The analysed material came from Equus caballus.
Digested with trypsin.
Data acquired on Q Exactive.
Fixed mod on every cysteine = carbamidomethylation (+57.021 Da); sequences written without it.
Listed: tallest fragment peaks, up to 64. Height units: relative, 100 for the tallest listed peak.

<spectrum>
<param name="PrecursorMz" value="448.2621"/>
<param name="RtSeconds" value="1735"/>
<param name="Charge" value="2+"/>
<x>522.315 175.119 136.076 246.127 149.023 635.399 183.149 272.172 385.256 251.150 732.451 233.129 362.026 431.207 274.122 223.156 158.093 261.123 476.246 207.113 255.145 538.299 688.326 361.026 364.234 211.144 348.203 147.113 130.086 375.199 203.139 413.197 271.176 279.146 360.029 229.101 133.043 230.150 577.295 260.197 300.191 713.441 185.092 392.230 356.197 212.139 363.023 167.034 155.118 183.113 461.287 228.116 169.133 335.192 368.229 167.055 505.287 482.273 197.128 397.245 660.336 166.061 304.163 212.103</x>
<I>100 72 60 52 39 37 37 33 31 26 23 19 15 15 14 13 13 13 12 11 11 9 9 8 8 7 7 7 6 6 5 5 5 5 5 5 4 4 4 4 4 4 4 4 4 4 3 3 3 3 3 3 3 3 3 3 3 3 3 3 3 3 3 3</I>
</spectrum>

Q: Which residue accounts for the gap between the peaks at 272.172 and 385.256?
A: Measured gap 113.084 versus residue mass 113.084: a match to leucine or isoleucine (L/I).

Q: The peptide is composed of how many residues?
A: Length: 7 residues.

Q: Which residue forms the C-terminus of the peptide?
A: R, that is, arginine.

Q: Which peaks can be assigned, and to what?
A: 175.119 (y1) | 272.172 (y2) | 385.256 (y3) | 522.315 (y4) | 635.399 (y5) | 732.451 (y6) | 261.123 (b2) | 158.093 (y1-NH3) | 255.145 (y2-NH3) | 368.229 (y3-NH3) | 505.287 (y4-NH3) | 356.197 (b3-H2O) | 233.129 (a2) | 183.149 (PI-CO internal) | 211.144 (PI internal) | 223.156 (IH-CO internal) | 251.150 (IH internal) | 348.203 (PIH internal) | 364.234 (IHL internal) | 461.287 (PIHL internal) | 136.076 (imm(Y))

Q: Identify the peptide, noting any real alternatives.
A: YPIHLPR
Conf.: very strong
Other candidates: none

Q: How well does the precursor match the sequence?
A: Error in ppm: +2.3 (calculated m/z 448.2611).

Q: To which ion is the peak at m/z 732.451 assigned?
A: Identity of m/z 732.451: y6 - the last 6 residues (PIHLPR), charge 1+.